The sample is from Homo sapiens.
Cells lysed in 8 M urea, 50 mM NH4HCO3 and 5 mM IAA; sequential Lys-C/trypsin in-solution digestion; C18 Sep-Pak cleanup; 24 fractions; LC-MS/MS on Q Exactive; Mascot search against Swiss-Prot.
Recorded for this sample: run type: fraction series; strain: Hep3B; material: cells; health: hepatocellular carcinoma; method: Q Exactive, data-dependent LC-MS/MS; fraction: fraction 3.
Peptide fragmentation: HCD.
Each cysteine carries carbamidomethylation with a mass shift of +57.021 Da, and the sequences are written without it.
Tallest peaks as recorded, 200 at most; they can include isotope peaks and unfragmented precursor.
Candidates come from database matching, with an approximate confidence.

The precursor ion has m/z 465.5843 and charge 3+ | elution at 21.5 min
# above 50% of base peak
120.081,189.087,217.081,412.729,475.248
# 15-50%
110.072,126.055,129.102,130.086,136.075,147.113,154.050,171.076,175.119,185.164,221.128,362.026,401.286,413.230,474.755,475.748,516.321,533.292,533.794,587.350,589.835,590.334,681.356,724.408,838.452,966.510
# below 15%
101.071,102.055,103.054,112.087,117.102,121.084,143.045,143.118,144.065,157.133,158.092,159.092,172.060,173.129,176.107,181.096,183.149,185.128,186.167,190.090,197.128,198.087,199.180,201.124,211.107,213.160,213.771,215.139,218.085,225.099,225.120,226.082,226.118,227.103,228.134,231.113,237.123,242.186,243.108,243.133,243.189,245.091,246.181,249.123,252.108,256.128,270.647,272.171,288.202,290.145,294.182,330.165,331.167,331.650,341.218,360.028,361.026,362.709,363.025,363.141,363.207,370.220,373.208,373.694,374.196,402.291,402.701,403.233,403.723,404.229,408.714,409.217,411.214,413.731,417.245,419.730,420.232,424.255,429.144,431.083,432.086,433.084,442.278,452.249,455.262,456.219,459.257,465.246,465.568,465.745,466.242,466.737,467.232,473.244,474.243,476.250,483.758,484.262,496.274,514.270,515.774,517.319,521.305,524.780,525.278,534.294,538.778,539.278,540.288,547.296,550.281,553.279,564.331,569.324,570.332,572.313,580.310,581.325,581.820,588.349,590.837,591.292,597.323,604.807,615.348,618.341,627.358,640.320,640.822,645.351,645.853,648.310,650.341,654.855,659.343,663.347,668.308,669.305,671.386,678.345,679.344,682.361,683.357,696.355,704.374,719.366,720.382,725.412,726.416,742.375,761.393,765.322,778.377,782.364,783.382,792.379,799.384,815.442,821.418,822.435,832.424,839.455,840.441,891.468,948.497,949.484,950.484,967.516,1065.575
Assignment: SELVQNHADLLR [near certain, 99%]
PTMs: none | Formula: C59H99N19O20 | Calculated mass: 1393.7314 Da | Explained intensity: 47% | Observed mass: 1393.731 Da | Residues whose order the peaks leave open: S1-E2, A8-D9
Annotation: imm. Q = 101.071; imm. E = 102.055; imm. H = 110.072; imm. R-17 = 112.087; y1-17 = 158.092; y1 = 175.119; internal LV-28 = 185.164; internal LV-28 isotope = 186.167; a2 = 189.087; a2 isotope = 190.090; internal LV = 213.160; internal EL-28 = 215.139; b2 = 217.081; b2 isotope = 218.085; internal VQ = 228.134; internal QN = 243.108; internal EL = 243.133; internal NH = 252.108; y2 = 288.202; y5^2 = 294.182; b3 = 330.165; b3 isotope = 331.167; internal LVQ = 341.218; y6^2 = 362.709; y6^2 isotope = 363.207; y3 = 401.286; y3 isotope = 402.291; y7-17^2 = 411.214; y7^2 = 419.730; y7^2 isotope = 420.232; internal LVQN = 455.262; y8-18^2 = 474.755; y8-17^2 = 475.248; y8-17^2 isotope = 475.748; y8-17^2 2nd isotope = 476.250; y8^2 = 483.758; y8^2 isotope = 484.262; y9-17^2 = 524.780; y9-17^2 isotope = 525.278; y9^2 = 533.292; y9^2 isotope = 533.794; y9^2 2nd isotope = 534.294; y10-17^2 = 581.325; y5 = 587.350; y5 isotope = 588.349; y10^2 = 589.835; y10^2 isotope = 590.334; y10^2 2nd isotope = 590.837; y11-18^2 = 645.351; y11-18^2 isotope = 645.853; y6 = 724.408; y6 isotope = 725.412; y6 2nd isotope = 726.416; y7-17 = 821.418; y7 = 838.452; y7 isotope = 839.455; y8-18 = 948.497; y8-17 = 949.484; y8-17 isotope = 950.484; y8 = 966.510; y8 isotope = 967.516; y9 = 1065.575